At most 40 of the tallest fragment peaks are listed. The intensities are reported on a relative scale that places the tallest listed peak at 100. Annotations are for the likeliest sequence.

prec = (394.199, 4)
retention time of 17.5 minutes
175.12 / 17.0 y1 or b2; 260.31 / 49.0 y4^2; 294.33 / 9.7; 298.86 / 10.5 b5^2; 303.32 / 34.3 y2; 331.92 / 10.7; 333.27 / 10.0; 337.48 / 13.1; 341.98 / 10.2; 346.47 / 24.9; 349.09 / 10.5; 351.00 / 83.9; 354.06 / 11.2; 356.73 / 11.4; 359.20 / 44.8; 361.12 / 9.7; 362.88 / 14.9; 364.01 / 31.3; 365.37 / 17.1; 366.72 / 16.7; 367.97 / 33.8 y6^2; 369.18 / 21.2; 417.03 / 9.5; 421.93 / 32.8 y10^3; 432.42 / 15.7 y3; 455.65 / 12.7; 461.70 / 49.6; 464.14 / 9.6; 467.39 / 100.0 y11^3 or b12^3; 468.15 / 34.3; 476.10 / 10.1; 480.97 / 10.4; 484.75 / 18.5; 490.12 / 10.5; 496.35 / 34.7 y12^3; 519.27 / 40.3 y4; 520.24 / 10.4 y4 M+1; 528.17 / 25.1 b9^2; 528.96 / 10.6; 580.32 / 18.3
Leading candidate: SSHRKENSESEKR
Certainty: 0.99
Theoretical neutral mass: 1572.7604 Da; Share of listed intensity explained: 43%; Protein's organism: Homo sapiens; Observed mass: 1572.767 Da

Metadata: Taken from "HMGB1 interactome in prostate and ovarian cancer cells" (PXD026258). The analysed material came from Homo sapiens. Conditions of this sample: material: cancer cells. The protease used was trypsin. Fragmentation was carried out by CID, with LTQ Orbitrap Velos as the instrument. Expect fragment mass errors of up to 0.5 m/z.